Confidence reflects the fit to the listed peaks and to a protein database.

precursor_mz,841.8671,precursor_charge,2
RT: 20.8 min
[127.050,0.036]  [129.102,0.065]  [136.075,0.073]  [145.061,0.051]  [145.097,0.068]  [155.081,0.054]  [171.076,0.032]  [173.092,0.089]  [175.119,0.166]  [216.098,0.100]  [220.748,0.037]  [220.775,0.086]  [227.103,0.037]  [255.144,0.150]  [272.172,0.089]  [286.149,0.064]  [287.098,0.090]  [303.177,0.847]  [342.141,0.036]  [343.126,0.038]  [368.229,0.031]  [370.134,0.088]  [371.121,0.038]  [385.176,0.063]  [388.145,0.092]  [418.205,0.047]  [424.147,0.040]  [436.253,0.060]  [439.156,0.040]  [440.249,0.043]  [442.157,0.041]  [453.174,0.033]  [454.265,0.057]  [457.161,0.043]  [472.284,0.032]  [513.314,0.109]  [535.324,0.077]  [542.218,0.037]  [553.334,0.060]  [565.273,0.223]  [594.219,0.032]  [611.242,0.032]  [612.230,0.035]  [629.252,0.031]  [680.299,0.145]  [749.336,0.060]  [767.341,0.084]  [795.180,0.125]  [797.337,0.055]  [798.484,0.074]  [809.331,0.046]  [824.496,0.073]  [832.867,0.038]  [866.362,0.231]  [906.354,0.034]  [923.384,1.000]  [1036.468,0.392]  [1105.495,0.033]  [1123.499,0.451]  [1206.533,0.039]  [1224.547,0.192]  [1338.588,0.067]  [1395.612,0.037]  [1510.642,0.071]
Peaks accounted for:
- 175.119: y1 +R
- 303.177: y2 +Q
- 418.205: y3 +D
- 565.273: y4 +F
- 680.299: y5 +D
- 866.362: y7 +GE
- 923.384: y8 +G
- 1036.468: y9 +L
- 1123.499: y10 +S
- 1224.547: y11 +T
- 1338.588: y12 +N
- 1395.612: y13 +G
- 1510.642: y14 +N[Deamidated]
- 173.092: b2 +AT
- 286.149: y2-NH3
- 906.354: y8-NH3
- 1105.495: y10-H2O
- 1206.533: y11-H2O
- 797.337: y15-H2O^2
- 155.081: b2-H2O
- 442.157: b5-NH3
- 542.218: b6-H2O
- 629.252: b7-H2O
- 145.097: a2
- 832.867: precursor-H2O^2
- 216.098: internal-NT
- 287.098: internal-N[Deamidated]GN
- 388.145: internal-TN[Deamidated]GN
ID: ATN[Deamidated]GNTSLGGEDFDQR (0.99)
PTMs: deamidation on N3; Molecular formula: C67H103N21O30; Calculated mass: 1681.7180 Da; Precursor mass error: +1.0 ppm; Bond coverage: 13 of 15; Protein's organism: Plasmodium falciparum; Observed mass: 1681.720 Da

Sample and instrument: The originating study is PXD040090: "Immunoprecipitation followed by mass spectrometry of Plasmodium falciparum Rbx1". Origin (species): Plasmodium falciparum 3D7. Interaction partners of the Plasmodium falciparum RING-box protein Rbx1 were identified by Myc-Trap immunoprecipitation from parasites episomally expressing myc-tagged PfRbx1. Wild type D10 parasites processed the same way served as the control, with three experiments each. Sample details: genotype: episomal PfRbx1-myc expression; treatment: Myc-Trap immunoprecipitation; extract: anti-Myc immunoprecipitate eluate. Cleavage enzyme: trypsin. Which instrument and fragmentation? Q Exactive HF and HCD.